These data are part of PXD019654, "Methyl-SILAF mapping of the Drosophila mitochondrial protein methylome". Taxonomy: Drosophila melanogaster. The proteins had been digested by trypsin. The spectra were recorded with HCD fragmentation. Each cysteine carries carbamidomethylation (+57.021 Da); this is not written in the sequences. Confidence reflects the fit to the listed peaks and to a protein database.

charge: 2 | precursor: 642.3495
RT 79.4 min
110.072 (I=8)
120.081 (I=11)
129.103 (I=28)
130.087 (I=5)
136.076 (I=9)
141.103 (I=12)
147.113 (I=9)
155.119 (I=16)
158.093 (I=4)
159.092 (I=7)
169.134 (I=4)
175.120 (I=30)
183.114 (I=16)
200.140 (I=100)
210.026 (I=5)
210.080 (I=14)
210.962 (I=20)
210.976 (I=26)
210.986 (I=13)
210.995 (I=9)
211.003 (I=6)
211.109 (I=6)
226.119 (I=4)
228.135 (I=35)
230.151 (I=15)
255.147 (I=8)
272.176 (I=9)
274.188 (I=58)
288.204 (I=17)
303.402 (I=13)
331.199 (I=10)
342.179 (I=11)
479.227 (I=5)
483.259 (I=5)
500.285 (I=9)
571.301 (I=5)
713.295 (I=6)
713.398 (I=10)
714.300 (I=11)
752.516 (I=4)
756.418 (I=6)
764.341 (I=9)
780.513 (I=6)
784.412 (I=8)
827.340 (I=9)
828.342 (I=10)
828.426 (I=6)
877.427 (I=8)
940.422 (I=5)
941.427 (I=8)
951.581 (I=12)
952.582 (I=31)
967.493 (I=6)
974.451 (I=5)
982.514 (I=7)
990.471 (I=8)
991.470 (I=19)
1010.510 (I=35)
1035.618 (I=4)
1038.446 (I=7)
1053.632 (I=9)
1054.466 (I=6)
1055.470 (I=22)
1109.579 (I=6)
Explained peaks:
y1+ +R 175.120
y2+ +V 274.188
y4+ +PE 500.285
y6+ +NV 713.398
y7+ +D 828.426
b4+ 571.301
b6+ +NV 784.412
b8+ +PE 1010.510
b9+ +V 1109.579
y1-NH3+ 158.093
y4-NH3+ 483.259
y8-NH3+ 967.493
a2+ 272.176
a6+ 756.418
a8+ 982.514
imm W 159.092
Proposed peptide: WLRDNVPEVR [99%]
Formula: C57H90N18O16; Calculated monoisotopic mass: 1282.6782 Da; Cleavages seen: 5 of 9; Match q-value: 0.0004; Protein match: glycerol kinase (Gk2, Q961K9); Position in protein: 175-184; Protein's organism: Drosophila melanogaster; Measured neutral mass: 1282.684 Da